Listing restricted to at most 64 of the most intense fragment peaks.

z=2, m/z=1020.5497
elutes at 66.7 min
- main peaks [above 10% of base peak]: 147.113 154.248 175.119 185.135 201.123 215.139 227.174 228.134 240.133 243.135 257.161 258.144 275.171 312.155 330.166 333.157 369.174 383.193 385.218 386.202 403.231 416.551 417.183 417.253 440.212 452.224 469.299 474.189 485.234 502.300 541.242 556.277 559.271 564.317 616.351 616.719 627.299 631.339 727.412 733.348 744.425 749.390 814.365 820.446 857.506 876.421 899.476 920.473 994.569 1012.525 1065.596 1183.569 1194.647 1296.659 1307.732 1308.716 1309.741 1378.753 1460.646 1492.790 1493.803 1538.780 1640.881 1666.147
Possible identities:
1. LESAFNALEAHIIEVQQK (90%)
Modifications: none | Molecular formula: C91H146N24O29 | Bond coverage: 16 of 17 | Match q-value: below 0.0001 | Protein match: Hypoxia up-regulated protein 1 (Grp170, O46067) | Protein positions: 674-691
Fragment assignments: [(147.113, "y1"), (215.139, "a2"), (227.174, "int(II)"), (228.134, "int(VQ)"), (243.135, "b2"), (257.161, "y2-H2O"), (258.144, "y2-NH3"), (275.171, "y2"), (312.155, "b3-H2O"), (330.166, "b3"), (333.157, "int(AFN)"), (383.193, "b4-H2O"), (385.218, "y3-H2O"), (386.202, "y3-NH3"), (403.231, "y3"), (485.234, "int(EVQQ)"), (502.300, "y4"), (631.339, "y5"), (733.348, "b7"), (744.425, "y6"), (820.446, "y14++"), (857.506, "y7"), (899.476, "y16++"), (994.569, "y8"), (1065.596, "y9"), (1183.569, "b11"), (1194.647, "y10"), (1296.659, "b12"), (1307.732, "y11"), (1378.753, "y12"), (1492.790, "y13"), (1493.803, "y13 isotope"), (1538.780, "b14")]

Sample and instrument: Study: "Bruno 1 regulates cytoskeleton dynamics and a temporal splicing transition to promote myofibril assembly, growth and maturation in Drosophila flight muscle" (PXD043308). Taxonomy: Drosophila melanogaster. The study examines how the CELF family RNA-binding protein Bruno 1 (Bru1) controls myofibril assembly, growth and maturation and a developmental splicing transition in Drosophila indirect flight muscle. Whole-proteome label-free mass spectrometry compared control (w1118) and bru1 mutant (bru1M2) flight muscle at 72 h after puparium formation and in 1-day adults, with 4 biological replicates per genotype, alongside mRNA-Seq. Experimental condition: material: flight muscle. The proteins were cleaved with trypsin. Acquired on Q Exactive HF with HCD.